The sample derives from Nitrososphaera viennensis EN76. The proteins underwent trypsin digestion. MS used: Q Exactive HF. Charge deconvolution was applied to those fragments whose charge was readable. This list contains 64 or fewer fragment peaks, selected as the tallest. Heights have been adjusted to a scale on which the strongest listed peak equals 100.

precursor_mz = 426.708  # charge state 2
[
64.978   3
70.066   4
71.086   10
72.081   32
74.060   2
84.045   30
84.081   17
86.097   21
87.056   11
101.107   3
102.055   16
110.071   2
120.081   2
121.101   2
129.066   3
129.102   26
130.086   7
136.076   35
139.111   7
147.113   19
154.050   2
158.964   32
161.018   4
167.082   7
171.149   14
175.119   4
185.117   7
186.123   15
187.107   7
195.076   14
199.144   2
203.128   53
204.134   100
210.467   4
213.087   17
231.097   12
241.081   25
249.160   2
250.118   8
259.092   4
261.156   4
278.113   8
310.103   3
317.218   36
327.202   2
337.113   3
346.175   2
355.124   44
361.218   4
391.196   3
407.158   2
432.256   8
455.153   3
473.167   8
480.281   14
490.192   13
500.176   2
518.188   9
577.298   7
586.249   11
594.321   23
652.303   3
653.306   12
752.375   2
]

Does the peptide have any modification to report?
Negative.

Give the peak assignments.
y1 +K 147.113, y2 +G 204.134, y3 +I 317.218, y4 +Y 480.281, y5 +N 594.321, b2 +EE 259.092, y1-H2O 129.102, y1-NH3 130.086, y2-H2O 186.123, y2-NH3 187.107, y5-NH3 577.298, b2-H2O 241.081, b3-H2O 355.124, b4-H2O 518.188, a1 102.055, a2 231.097, internal-NY-CO 250.118, internal-NY 278.113, internal-NYI 391.196, internal-ENY 407.158, immonium E-H2O 84.045, immonium K-NH3 84.081, immonium L/I 86.097, immonium N 87.056, immonium K 101.107, immonium Y 136.076

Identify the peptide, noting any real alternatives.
{"EENYIGK": "99%"}

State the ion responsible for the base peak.
You are looking at y2 at m/z 204.134, which corresponds to the last 2 residues (GK), charge 1+.